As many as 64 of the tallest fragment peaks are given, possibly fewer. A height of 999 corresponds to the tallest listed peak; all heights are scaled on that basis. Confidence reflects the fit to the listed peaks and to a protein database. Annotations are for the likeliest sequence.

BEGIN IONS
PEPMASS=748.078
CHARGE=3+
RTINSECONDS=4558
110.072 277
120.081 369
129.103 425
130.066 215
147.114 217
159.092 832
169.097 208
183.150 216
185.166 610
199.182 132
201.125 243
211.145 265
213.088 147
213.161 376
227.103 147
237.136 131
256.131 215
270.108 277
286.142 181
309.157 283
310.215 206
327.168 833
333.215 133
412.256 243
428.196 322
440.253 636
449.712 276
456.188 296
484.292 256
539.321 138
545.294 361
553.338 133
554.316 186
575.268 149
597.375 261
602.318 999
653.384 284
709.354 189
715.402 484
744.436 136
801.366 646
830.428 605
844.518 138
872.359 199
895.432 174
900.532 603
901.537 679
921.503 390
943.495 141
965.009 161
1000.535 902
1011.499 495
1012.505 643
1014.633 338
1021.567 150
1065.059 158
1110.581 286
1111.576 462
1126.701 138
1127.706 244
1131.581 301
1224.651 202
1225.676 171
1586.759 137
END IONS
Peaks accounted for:
921.503 y18(2+)
597.375 b6
201.125 b2
965.009 y19(2+)
1065.059 y21(2+)
1021.567 y20(2+)
Likeliest peptide: ISLSPVQQSLGPLENAVAGIAR with a sodium ion in place of a proton (+21.982 Da); the site is not settled, tentative or LQHISSATALIREM[Oxidation]LNLGMK, speculative
More than one peptide fits the precursor and some of the fragments.
Neutral mass: 2241.212 Da

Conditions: Proteins were subjected to digestion with trypsin. Fragmentation mode: HCD.